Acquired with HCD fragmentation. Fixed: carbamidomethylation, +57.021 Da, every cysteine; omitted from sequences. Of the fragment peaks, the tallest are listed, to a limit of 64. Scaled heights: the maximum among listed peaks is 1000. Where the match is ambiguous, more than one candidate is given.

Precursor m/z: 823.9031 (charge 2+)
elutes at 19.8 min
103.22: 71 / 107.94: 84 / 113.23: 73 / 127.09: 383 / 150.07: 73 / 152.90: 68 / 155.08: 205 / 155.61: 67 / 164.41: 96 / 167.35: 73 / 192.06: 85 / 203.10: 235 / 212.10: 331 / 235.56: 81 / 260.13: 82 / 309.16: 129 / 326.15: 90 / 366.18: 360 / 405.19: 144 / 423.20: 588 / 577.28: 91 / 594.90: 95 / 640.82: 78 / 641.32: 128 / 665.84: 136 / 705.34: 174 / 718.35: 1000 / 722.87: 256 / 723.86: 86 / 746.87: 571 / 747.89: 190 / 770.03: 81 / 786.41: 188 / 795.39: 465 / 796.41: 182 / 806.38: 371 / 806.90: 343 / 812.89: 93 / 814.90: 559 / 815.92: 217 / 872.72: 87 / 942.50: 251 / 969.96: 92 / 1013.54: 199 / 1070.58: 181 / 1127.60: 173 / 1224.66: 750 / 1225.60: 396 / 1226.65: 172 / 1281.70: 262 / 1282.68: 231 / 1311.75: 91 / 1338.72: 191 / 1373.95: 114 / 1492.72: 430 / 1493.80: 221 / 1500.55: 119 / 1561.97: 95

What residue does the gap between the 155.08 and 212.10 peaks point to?
The residue matching the gap of 57.02 is glycine (G), residue mass 57.02.

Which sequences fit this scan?
#1 GPGPGGPGGAGVARGGAGGGPS [0.99]

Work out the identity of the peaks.
y19++ 718.35
b6 423.20
y20++ 746.87
prec-H2O++ 814.90
y21++ 795.39
y20 1492.72
a2 127.09
b5 366.18
b3 212.10
b20++ 722.87
y2 203.10
b2 155.08
b10 705.34
b6-H2O 405.19
b18++ 665.84
b4 309.16
y17++ 641.32
b8 577.28
y3 260.13

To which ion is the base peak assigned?
m/z: 718.35 | Ion: y19++ | Description: the last 19 residues (PGGPGGAGVARGGAGGGPS), charge 2+

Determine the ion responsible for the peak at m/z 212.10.
The ion b3 accounts for m/z 212.10: the first 3 residues (GPG), charge 1+.